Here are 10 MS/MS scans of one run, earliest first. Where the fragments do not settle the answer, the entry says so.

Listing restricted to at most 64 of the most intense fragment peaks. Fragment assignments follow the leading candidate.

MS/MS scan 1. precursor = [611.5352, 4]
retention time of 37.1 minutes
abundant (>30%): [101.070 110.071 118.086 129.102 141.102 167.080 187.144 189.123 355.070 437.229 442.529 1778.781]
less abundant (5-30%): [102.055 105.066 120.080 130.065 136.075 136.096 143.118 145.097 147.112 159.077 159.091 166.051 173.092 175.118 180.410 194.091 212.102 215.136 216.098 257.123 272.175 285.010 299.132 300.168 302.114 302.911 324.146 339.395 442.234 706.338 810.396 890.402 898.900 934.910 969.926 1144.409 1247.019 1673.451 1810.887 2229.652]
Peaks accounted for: 101.070 is imm Q | 102.055 is imm E | 110.071 is imm H | 118.086 is y1 | 159.091 is imm W | 189.123 is y2 | 272.175 is a2 | 300.168 is b2 | 437.229 is b3 | 890.402 is b15-NH3^2 | 898.900 is b15^2 | 969.926 is b17^2 | 1778.781 is b15-H2O
Suggested sequence: IWHTLKDDEM[Oxidation]EHSGTAASQTAV (90%)

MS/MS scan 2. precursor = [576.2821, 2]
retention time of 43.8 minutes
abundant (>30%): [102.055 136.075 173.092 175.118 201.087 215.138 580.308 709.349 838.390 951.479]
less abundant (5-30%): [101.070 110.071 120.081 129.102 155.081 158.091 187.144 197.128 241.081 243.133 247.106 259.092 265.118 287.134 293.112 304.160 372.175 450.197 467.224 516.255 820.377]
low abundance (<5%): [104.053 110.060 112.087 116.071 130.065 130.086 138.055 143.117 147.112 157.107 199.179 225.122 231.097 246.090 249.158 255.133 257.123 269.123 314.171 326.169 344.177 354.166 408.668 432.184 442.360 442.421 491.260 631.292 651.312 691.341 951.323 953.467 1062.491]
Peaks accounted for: 102.055 is imm E | 112.087 is imm R-NH3 | 136.075 is imm Y | 157.107 is y1-H2O | 158.091 is y1-NH3 | 173.092 is a2 | 175.118 is y1 | 201.087 is b2 | 215.138 is int EI-CO | 225.122 is int EI-H2O | 231.097 is int EE-CO | 241.081 is int EE-H2O | 243.133 is int EI | 259.092 is int EE | 265.118 is int YE-CO | 287.134 is y2-NH3 | 293.112 is int YE | 304.160 is y2 | 314.171 is b3 | 354.166 is int EIE-H2O | 372.175 is int EIE | 450.197 is y3-NH3 | 467.224 is y3 | 580.308 is y4 | 691.341 is y5-H2O | 709.349 is y5 | 820.377 is y6-H2O | 838.390 is y6 | 951.479 is y7
Suggested sequence: AEIEEIYER (99%)

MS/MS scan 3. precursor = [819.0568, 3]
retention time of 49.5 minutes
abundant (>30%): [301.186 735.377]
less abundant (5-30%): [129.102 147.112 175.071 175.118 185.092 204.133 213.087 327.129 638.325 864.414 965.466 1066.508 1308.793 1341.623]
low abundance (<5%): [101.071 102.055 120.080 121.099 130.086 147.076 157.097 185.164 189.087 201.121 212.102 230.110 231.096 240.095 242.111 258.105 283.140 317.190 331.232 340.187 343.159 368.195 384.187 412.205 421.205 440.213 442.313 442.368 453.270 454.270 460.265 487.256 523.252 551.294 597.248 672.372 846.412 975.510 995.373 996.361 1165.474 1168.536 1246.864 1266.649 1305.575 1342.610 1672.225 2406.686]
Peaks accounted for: 101.071 is imm Q | 102.055 is imm E | 120.080 is imm F | 147.076 is a2 | 157.097 is int SP-CO | 175.071 is b2 | 175.118 is y1 | 185.092 is int SP | 189.087 is int ST | 201.121 is int TV | 212.102 is int QT-H2O | 213.087 is int PD | 230.110 is int QT | 231.096 is int TE | 317.190 is y3 | 327.129 is int PDN | 343.159 is int DNL | 368.195 is y7^2 | 440.213 is int PDNL | 551.294 is y5 | 597.248 is b6-NH3 | 638.325 is y6 | 735.377 is y7 | 846.412 is y8-H2O | 864.414 is y8 | 965.466 is y9 | 1066.508 is y10 | 1341.623 is y13
Suggested sequence: SSPDNLTAQTVSSTTTEPSSFAAR (90%)

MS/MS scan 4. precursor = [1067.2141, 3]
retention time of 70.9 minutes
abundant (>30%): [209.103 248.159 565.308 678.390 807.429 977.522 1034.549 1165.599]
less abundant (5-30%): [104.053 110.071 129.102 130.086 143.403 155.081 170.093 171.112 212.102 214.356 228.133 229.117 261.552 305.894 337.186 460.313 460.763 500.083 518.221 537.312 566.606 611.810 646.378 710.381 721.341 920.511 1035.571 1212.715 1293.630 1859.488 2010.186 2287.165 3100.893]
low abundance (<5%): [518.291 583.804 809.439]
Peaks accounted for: 104.053 is imm M | 110.071 is imm H | 129.102 is y1-H2O | 130.086 is y1-NH3 | 171.112 is int AV | 209.103 is b2 | 228.133 is int IN | 229.117 is int DL | 248.159 is y2 | 460.313 is y4 | 460.763 is b9^2 | 518.221 is int PAYAD | 537.312 is a6 | 565.308 is b6 | 611.810 is b12^2 | 646.378 is y6 | 678.390 is b7 | 807.429 is b8 | 809.439 is y7 | 920.511 is b9 | 977.522 is y9 | 1034.549 is b10 | 1165.599 is b11 | 1293.630 is y12
Suggested sequence: HAVSGLLEINMGATAIGTGINSDPAYADLVTK (90%)

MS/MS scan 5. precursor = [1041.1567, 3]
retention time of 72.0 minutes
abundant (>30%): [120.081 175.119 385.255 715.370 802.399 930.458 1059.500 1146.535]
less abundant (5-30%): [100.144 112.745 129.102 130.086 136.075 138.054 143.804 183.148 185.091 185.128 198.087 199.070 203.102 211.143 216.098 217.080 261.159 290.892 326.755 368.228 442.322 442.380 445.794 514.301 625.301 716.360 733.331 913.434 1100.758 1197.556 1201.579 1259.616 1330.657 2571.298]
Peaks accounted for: 120.081 is imm F | 175.119 is y1 | 183.148 is int PL-CO | 185.091 is b2-H2O | 185.128 is int IA | 198.087 is int TN-H2O | 199.070 is int SE-H2O | 203.102 is b2 | 211.143 is int PL | 216.098 is int TN | 217.080 is int SE | 261.159 is int FI | 368.228 is y3-NH3 | 385.255 is y3 | 514.301 is y4 | 715.370 is y7 | 802.399 is y8 | 913.434 is y9-NH3 | 930.458 is y9 | 1059.500 is y10 | 1146.535 is y11 | 1259.616 is y12 | 1330.657 is y13
Suggested sequence: TTNTEDGSTKFDSFFIALSEQSGGSEPLR (90%)

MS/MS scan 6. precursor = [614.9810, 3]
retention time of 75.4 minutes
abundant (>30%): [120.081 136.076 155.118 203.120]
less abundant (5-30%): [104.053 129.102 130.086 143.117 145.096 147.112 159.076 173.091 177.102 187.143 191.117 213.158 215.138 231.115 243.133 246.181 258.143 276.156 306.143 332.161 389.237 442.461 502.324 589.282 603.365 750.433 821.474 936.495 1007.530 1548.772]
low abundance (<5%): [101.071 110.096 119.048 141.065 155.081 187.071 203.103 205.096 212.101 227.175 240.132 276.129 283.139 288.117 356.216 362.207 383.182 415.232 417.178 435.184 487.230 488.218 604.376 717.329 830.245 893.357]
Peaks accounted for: 104.053 is imm M | 120.081 is imm F | 129.102 is y1-H2O | 130.086 is y1-NH3 | 141.065 is int TG-H2O | 145.096 is int AT-CO | 147.112 is y1 | 155.081 is int AT-H2O | 159.076 is int TG | 173.091 is int AT | 177.102 is int GF-CO | 187.071 is int AD | 187.143 is int TL-CO | 203.120 is a2 | 205.096 is int GF | 215.138 is int TL | 227.175 is int LL | 231.115 is b2 | 243.133 is int LE | 258.143 is y2-H2O | 276.156 is y2 | 288.117 is int TAD | 306.143 is int TGF | 332.161 is b3 | 356.216 is int LLE | 362.207 is int FTL | 389.237 is y3 | 435.184 is int DAFT | 502.324 is y4 | 589.282 is b6-H2O | 603.365 is y5 | 717.329 is b8-H2O | 750.433 is y6 | 821.474 is y7 | 936.495 is y8 | 1007.530 is y9
Suggested sequence: VMTGFAGATADAFTLLEK (99%)

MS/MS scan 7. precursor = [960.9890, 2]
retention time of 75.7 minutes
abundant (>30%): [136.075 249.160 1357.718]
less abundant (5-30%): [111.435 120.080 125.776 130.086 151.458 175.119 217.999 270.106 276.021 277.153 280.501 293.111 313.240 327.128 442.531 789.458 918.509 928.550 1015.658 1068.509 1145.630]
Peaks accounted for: 136.075 is imm Y | 175.119 is y1 | 249.160 is a2 | 277.153 is b2 | 293.111 is int YE | 327.128 is int PDN | 789.458 is y7 | 918.509 is y8 | 1145.630 is y10 | 1357.718 is y12
Suggested sequence: LYESAPDNIELMLSLGR (90%)

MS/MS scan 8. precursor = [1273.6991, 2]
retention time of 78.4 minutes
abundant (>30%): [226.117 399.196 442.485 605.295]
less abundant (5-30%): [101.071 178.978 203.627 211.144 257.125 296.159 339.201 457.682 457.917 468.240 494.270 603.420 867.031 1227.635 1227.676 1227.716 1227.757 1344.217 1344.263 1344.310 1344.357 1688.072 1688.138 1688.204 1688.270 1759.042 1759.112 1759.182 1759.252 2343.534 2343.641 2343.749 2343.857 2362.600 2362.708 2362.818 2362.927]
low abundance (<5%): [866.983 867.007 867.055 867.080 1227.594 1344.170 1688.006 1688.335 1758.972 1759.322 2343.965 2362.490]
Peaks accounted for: 101.071 is imm Q | 339.201 is int QLP | 399.196 is b4 | 494.270 is b5-H2O | 605.295 is y5 | 1227.676 is y11
Suggested sequence: AAQQLPQIEALGVPALVIEPETMK (60%) or other (40%)

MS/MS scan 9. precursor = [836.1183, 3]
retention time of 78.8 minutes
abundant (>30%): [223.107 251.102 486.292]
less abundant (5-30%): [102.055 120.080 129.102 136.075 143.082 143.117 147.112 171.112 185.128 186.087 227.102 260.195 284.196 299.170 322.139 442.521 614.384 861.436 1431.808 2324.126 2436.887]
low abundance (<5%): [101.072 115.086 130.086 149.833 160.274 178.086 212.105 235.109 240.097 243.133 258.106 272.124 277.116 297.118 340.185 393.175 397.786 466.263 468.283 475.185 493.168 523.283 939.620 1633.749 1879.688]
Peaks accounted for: 101.072 is imm Q | 102.055 is imm E | 115.086 is int AA-CO | 120.080 is imm F | 129.102 is y1-H2O | 130.086 is y1-NH3 | 136.075 is imm Y | 143.082 is int AA | 143.117 is int GI-CO | 147.112 is y1 | 171.112 is int GI | 185.128 is int LA | 186.087 is int QG | 223.107 is a2 | 227.102 is int PE | 235.109 is int YA | 240.097 is int EQ-H2O | 243.133 is int EL | 251.102 is b2 | 258.106 is int EQ | 260.195 is y2 | 272.124 is int AAE | 277.116 is int FE | 284.196 is int GIL | 299.170 is int QGI | 322.139 is b3 | 340.185 is int PEI | 393.175 is b4 | 468.283 is y4-H2O | 486.292 is y4 | 614.384 is y5 | 939.620 is y8 | 1431.808 is y12
Suggested sequence: SYAAEQGILAASFEELLVKPEIK (90%)

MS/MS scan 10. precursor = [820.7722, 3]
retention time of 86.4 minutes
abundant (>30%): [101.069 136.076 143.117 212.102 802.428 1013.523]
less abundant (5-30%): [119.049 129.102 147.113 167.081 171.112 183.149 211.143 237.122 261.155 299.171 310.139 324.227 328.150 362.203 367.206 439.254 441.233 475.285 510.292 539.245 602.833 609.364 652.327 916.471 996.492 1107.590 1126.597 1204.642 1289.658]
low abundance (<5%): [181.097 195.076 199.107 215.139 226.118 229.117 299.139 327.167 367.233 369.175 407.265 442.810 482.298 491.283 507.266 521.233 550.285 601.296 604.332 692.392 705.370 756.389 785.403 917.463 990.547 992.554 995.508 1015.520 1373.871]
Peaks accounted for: 129.102 is y1-H2O | 136.076 is imm Y | 143.117 is a2 | 147.113 is y1 | 171.112 is b2 | 181.097 is int PT-H2O | 183.149 is int PL-CO | 199.107 is int PT | 211.143 is int PL | 212.102 is int PN | 215.139 is int IT | 226.118 is int QP | 229.117 is int LD | 261.155 is y2 | 299.171 is b3 | 310.139 is int PTE-H2O | 324.227 is int PLL | 328.150 is int PTE | 362.203 is y3 | 439.254 is int PLLD | 441.233 is int PTEI | 475.285 is y4 | 507.266 is y9^2 | 510.292 is int PLLDA | 539.245 is int PNPTE | 604.332 is y5 | 652.327 is int PNPTEI | 705.370 is y6 | 785.403 is y7-NH3 | 802.428 is y7 | 916.471 is y8 | 995.508 is y9-H2O | 996.492 is y9-NH3 | 1013.523 is y9 | 1126.597 is y10 | 1289.658 is y11
Suggested sequence: GIQPLLDAVTYYLPNPTEITNK (99%)

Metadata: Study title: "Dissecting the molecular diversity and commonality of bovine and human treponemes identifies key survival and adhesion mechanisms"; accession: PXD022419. Conditions of this sample: material: cell pellet. The peptides result from digestion with trypsin. Run on Q Exactive.